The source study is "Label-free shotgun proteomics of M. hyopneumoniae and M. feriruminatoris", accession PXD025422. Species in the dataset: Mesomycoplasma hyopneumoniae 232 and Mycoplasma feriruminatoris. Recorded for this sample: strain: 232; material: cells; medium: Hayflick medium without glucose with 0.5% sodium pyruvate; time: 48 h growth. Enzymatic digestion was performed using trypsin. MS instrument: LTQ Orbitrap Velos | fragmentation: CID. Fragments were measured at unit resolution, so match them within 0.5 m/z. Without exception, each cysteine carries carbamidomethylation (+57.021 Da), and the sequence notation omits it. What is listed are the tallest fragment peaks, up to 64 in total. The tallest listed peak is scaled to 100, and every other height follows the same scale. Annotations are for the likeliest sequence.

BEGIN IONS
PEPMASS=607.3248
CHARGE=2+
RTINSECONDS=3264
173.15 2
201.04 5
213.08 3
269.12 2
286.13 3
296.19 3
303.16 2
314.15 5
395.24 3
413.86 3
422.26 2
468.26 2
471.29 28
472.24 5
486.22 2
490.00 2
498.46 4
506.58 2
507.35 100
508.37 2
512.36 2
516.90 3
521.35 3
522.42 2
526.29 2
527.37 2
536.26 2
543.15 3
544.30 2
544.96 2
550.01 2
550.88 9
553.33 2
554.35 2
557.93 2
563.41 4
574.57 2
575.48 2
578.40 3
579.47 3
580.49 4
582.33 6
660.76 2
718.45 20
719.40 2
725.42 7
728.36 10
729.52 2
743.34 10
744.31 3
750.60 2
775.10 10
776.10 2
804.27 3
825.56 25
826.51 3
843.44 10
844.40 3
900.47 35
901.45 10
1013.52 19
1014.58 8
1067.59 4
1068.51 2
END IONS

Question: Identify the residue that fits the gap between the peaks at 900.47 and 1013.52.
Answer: It works out to 113.05, which fits leucine or isoleucine (L/I) (residue mass 113.08).

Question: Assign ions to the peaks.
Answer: y9²⁺ 507.35 | y8 900.47 | y4 471.29 | y9 1013.52 | y7 843.44 | y8 isotope 901.45 | b7 743.34 | y6 728.36 | y9 isotope 1014.58 | b7-H2O 725.42 | y5-H2O 582.33 | b2 201.04 | b3 314.15 | y4 isotope 472.24 | b10 1067.59 | b7 isotope 744.31 | b3-H2O 296.19 | a3 286.13 | y7 isotope 844.40 | a2 173.15 | b10 isotope 1068.51 | b5 486.22 | y6 isotope 729.52 | b5-H2O 468.26

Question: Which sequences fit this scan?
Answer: {"SILGDQEPNIK": 0.99}

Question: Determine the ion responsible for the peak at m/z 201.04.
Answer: The ion b2 gives the peak at m/z 201.04; it corresponds to the first 2 residues (SI), charge 1+.

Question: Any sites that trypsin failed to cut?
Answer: It has none.

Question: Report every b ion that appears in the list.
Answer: b2, b3, b5, b7 and b10.